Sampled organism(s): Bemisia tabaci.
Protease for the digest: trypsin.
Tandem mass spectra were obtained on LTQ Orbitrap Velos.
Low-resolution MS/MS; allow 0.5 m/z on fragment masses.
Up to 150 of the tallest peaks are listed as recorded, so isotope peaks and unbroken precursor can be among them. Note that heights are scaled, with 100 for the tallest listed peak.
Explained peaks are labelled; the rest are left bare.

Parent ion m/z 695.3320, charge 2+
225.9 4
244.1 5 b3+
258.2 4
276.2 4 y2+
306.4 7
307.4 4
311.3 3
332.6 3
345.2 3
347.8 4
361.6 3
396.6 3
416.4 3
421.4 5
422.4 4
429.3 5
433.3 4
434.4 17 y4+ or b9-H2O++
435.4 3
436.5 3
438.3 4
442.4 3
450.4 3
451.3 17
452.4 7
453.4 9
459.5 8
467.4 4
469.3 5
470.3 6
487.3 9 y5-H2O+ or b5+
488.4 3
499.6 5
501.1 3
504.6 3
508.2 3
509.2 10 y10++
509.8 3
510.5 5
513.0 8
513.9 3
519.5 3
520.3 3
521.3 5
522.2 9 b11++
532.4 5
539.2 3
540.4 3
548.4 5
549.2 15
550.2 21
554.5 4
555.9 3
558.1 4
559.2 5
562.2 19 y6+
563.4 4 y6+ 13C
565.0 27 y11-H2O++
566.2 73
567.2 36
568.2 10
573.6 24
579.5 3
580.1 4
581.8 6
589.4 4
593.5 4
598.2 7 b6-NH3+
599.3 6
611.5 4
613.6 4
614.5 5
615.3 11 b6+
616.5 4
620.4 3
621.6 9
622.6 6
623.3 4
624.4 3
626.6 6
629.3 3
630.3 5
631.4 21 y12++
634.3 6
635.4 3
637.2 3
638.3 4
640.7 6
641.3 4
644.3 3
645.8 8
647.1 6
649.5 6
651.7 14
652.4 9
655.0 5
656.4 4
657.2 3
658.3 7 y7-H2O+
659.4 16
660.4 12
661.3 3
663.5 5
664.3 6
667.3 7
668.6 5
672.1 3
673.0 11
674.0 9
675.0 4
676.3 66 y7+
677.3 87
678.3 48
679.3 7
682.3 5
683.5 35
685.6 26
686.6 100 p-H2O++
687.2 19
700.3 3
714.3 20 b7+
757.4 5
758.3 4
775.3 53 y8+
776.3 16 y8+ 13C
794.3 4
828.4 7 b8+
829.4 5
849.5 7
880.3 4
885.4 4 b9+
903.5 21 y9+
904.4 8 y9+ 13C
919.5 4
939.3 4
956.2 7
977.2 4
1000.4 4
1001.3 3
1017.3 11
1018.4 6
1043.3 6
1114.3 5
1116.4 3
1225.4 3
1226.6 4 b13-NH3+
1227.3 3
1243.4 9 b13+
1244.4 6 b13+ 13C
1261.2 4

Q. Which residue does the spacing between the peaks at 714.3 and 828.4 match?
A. The gap equals 114.1 and corresponds to asparagine (N), which has a residue mass of 114.0.

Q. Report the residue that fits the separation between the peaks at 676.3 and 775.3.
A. Observed 99.0, residue mass 99.1, matched to valine (V).

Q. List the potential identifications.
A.
* AGDENKVNGASAEK: 99%